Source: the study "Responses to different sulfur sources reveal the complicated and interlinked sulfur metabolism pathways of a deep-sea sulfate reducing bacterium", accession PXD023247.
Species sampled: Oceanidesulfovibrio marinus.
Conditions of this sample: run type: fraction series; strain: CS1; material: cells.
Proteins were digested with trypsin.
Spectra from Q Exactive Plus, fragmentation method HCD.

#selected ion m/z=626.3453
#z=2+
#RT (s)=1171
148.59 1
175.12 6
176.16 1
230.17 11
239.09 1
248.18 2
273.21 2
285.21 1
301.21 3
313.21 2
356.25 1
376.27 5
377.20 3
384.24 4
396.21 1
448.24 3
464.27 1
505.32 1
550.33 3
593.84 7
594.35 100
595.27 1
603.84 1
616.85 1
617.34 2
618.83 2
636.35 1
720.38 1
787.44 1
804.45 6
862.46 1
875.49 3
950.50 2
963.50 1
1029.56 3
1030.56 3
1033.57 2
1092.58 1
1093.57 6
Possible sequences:
#1 [TMT6plex]-M[Oxidation]APAMEK[TMT6plex] (probable, 90%)
PTMs: a TMT 6/10/11-plex tag on the N-terminus, oxidation on M1 and a TMT 6/10/11-plex tag on K7
Molecular formula: C48[13C]8H96N10[15N]2O15S2
Precursor error: -0.6 ppm
Intensity explained: 70%
Bonds covered: 5 of 6
Precursor neutral mass: 1250.676 Da
Interpreted peaks: tag ion = 230.17, y_1 = 376.27, b_1 = 377.20, b_2-CH4SO = 384.24, b_2 = 448.24, y_2 = 505.32, precursor-CH4SO^2 = 594.35, precursor-H2O^2 = 617.34, y_3 = 636.35, y_5 = 804.45, y_6 = 875.49